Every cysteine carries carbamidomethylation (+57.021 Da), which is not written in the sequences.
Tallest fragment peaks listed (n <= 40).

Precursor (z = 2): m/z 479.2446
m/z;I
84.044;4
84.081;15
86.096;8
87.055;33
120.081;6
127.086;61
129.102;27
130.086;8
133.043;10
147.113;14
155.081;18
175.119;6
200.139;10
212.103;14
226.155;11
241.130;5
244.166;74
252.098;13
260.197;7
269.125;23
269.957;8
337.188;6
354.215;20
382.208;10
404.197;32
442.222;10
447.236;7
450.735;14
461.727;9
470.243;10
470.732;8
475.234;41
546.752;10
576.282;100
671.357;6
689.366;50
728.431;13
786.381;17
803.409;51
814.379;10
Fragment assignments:
147.11,y1 +K
244.17,y2 +P
404.20,y3 +C
475.23,y4 +A
576.28,y5 +T
689.37,y6 +L
803.41,y7 +N
450.74,y8 2+ +P
155.08,b2 +GP
269.13,b3 +N
382.21,b4 +L
129.10,y1-H2O
130.09,y1-NH3
226.16,y2-H2O
671.36,y6-H2O
786.38,y7-NH3
442.22,y8-NH3 2+
252.10,b3-NH3
127.09,a2
241.13,a3
354.22,a4
470.24,precursor-H2O 2+
470.73,precursor-NH3 2+
212.10,int(PN)
84.08,Imm-K-NH3
86.10,Imm-L/I
87.06,Imm-N
133.04,Imm-C(cam)
Best match: GPNLTACPK
Reliability: secure, 99%
Mass error: -0.3 ppm; Protein: CBM20 domain-containing protein (KIW84_021965, A0A9D5B621); Protein's organism: Pisum sativum; Neutral mass: 956.475 Da; Order not shown by the fragments: none

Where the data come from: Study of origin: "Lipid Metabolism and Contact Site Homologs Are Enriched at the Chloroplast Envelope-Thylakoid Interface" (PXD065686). Sample: Lathyrus oleraceus. Experimental condition: material: chloroplast membrane fraction; extract: sucrose gradient membrane fraction, in-gel tryptic digest. Proteins were subjected to digestion with trypsin. Spectra were acquired on Orbitrap Eclipse.